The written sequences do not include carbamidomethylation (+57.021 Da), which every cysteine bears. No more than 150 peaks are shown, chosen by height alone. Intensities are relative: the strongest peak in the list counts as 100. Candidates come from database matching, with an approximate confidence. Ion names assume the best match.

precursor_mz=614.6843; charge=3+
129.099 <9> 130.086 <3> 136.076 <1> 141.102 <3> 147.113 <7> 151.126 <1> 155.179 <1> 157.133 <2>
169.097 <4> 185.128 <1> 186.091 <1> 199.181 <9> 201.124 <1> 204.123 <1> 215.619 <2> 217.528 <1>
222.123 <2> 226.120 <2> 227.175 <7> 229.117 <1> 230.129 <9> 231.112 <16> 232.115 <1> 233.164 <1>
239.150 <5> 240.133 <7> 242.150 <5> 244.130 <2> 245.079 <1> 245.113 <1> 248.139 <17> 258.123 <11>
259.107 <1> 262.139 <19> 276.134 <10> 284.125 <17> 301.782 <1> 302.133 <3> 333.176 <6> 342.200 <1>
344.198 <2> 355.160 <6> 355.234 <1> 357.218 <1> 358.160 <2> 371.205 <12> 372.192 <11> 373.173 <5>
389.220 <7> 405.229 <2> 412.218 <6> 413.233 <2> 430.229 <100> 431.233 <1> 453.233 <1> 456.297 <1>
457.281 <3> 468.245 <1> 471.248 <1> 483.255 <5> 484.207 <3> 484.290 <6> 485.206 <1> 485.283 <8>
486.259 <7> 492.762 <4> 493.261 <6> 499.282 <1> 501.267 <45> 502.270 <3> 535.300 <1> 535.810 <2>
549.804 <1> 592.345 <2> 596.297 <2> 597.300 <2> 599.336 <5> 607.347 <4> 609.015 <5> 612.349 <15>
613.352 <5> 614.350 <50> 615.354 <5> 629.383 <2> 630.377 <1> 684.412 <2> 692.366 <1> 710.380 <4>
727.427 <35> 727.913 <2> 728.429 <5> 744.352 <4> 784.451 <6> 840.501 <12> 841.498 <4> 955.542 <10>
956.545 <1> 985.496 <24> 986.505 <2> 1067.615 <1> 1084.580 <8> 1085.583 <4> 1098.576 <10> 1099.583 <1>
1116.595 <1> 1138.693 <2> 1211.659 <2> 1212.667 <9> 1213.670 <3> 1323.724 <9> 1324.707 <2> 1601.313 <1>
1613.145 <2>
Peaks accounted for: 147.11 [y1], 262.14 [y2], 333.18 [y3], 430.23 [y4], 215.62 [y4(2+)], 501.27 [y5], 727.43 [y7], 955.54 [y9], 1084.58 [y10], 1212.67 [y11], 276.13 [b2], 389.22 [b3], 130.09 [y1-NH3], 244.13 [y2-H2O], 245.11 [y2-NH3], 412.22 [y4-H2O], 483.26 [y5-H2O], 1323.72 [y12-NH3], 258.12 [b2-H2O], 259.11 [b2-NH3], 371.21 [b3-H2O], 372.19 [b3-NH3], 484.29 [b4-H2O], 485.28 [b4-NH3], 612.35 [b5-H2O], 985.50 [b8-NH3], 492.76 [b8-H2O(2+)], 493.26 [b8-NH3(2+)], 1098.58 [b9-NH3], 549.80 [b9-NH3(2+)], 1211.66 [b10-NH3], 248.14 [a2], 609.02 [p-NH3(3+)], 141.10 [int AP-CO], 157.13 [int LA-CO], 169.10 [int AP], 185.13 [int LA], 199.18 [int II-CO], 201.12 [int DL-CO], 227.18 [int II], 229.12 [int DL], 240.13 [int APA], 242.15 [int IQ], 245.08 [int ED], 284.13 [int PAD], 342.20 [int DLL], 355.16 [int APAD], 355.23 [int IIQ], 358.16 [int EDL], 373.17 [int KED], 471.25 [int EDLL], 431.23 [y4 isotope], 502.27 [y5 isotope], 613.35 [b5-H2O isotope], 728.43 [y7 isotope], 956.55 [y9 isotope], 986.51 [b8-NH3 isotope], 1085.58 [y10 isotope], 1099.58 [b9-NH3 isotope], 1213.67 [y11 isotope]
Top candidate: QFIIQKEDLLLAPADK
How sure: 99%
Modified residues: none | Molecular formula: C85H140N20O25 | Monoisotopic mass: 1841.0299 Da | Precursor mass error: +0.7 ppm | Protein match: Peptidase A1 domain-containing protein (SMACR_07843, A0A8S8ZLD4) | Protein positions: 388-403 | Observed mass: 1841.031 Da | Residues the ladder does not order: Q1-F2, I4-Q5, D8-L9

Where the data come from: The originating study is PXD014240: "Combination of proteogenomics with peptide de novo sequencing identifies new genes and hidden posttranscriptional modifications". Sample origin: Sordaria macrospora. Sample conditions: strain: R19027 (wild type); genotype: wild type; genome: PRJNA391581; material: mycelium; time: 7 days; medium: BMM liquid medium; method: trypsin digestion, pH 8. Protein digestion was performed with trypsin.